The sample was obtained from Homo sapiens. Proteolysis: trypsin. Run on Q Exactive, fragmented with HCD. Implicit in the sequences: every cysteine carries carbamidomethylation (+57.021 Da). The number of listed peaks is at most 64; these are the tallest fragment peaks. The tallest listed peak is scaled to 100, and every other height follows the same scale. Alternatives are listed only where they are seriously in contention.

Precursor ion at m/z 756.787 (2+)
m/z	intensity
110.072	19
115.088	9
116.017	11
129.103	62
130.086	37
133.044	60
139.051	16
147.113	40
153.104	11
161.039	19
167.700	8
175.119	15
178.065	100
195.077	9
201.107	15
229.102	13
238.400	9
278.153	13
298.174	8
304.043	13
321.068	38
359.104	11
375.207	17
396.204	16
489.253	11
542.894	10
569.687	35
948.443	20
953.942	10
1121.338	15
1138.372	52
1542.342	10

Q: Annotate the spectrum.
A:
mz,ion
129.103,y1-H2O
130.086,y1-NH3
133.044,a1
147.113,y1
201.107,int. PM-CO
229.102,int. PM
278.153,y2
321.068,b2
375.207,y3
489.253,y4
569.687,b9++
948.443,y8
1121.338,b9-NH3
1138.372,b9

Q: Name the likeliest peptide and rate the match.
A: {"CCEDGMRDNPMK": "99%"}